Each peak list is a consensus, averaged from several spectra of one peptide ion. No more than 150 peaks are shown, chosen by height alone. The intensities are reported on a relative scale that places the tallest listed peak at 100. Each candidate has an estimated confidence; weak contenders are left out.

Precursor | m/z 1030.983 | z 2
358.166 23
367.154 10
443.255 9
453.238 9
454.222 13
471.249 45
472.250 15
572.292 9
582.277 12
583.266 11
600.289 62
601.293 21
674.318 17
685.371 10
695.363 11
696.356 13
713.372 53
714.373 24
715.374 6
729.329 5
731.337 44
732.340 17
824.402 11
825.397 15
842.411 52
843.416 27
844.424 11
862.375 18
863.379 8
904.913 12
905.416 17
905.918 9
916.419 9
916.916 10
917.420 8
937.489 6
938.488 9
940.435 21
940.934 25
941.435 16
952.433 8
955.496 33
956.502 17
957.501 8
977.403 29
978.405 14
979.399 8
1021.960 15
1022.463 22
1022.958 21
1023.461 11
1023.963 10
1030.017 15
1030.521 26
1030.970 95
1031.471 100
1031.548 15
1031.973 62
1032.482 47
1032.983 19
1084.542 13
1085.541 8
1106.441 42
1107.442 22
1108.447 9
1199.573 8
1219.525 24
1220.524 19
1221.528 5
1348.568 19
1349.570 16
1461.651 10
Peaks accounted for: 367.154 (y(3)); 674.318 (y(6)); 731.337 (y(7)); 862.375 (y(8)); 977.403 (y(9)); 1106.441 (y(10)); 1219.525 (y(11)); 1348.568 (y(12)); 1461.651 (y(13)); 916.419 (y(16)^2+); 358.166 (b(4)); 471.249 (b(5)); 600.289 (b(6)); 713.372 (b(7)); 842.411 (b(8)); 955.496 (b(9)); 1084.542 (b(10)); 1199.573 (b(11)); 904.913 (b(17)^2+); 940.435 (b(18)^2+); 453.238 (b(5)-H2O); 454.222 (b(5)-NH3); 582.277 (b(6)-H2O); 583.266 (b(6)-NH3); 695.363 (b(7)-H2O); 696.356 (b(7)-NH3); 824.402 (b(8)-H2O); 825.397 (b(8)-NH3); 937.489 (b(9)-H2O); 443.255 (a(5)); 572.292 (a(6)); 685.371 (a(7)); 1021.960 (parent-H2O^2+); 1022.463 (parent-NH3^2+); 1030.970 (parent^2+); 472.250 (b(5) M+1); 601.293 (b(6) M+1); 714.373 (b(7) M+1); 715.374 (b(7) M+2); 732.340 (y(7) M+1); 843.416 (b(8) M+1); 844.424 (b(8) M+2); 863.379 (y(8) M+1); 905.416 (b(17)^2+ M+1); 905.918 (b(17)^2+ M+2); 916.916 (y(16)^2+ M+1); 917.420 (y(16)^2+ M+2); 940.934 (b(18)^2+ M+1); 941.435 (b(18)^2+ M+2); 956.502 (b(9) M+1); 957.501 (b(9) M+2); 978.405 (y(9) M+1); 979.399 (y(9) M+2); 1022.958 (parent-NH3^2+ M+1); 1023.461 (parent-NH3^2+ M+2); 1023.963 (parent-NH3^2+ M+3); 1031.471 (parent^2+ M+1); 1031.973 (parent^2+ M+2); 1032.482 (parent^2+ M+3); 1085.541 (b(10) M+1); 1107.442 (y(10) M+1); 1108.447 (y(10) M+2); 1220.524 (y(11) M+1); 1221.528 (y(11) M+2); 1349.570 (y(12) M+1)
Proposed sequence: SAAQLELEIEDMGGHLNAY (0.99)
Modifications: none; Elemental formula: C88H137N23O32S; Backbone bonds with an ion: 14 of 18; Order taken from the database: S1-A3, G14-L16

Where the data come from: Sample: Zea mays. Fragmentation: CID.